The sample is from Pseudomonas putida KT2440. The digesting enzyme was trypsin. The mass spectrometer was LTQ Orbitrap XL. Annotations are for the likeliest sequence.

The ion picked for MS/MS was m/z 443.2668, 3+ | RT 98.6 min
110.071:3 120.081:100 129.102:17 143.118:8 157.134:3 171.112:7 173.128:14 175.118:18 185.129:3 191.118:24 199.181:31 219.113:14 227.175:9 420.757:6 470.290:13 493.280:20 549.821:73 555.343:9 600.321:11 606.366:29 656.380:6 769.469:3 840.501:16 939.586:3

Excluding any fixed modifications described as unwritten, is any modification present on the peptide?
Modifications to report: none.

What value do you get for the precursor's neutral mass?
1326.779 Da, i.e. (m/z − 1.00728) × 3.

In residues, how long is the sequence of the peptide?
Residues: 12.

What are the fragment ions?
y1 at 175.118; y5 at 656.380; y6 at 769.469; y7 at 840.501; y7^2 at 420.757; y8 at 939.586; y8^2 at 470.290; y10^2 at 555.343; b2 at 219.113; a2 at 191.118; AV-CO internal at 143.118; AL-CO internal at 157.134; AV internal at 171.112; AL internal at 185.129; immonium F at 120.081

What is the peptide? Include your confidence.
{"FAAVVALQKQPR": 0.99}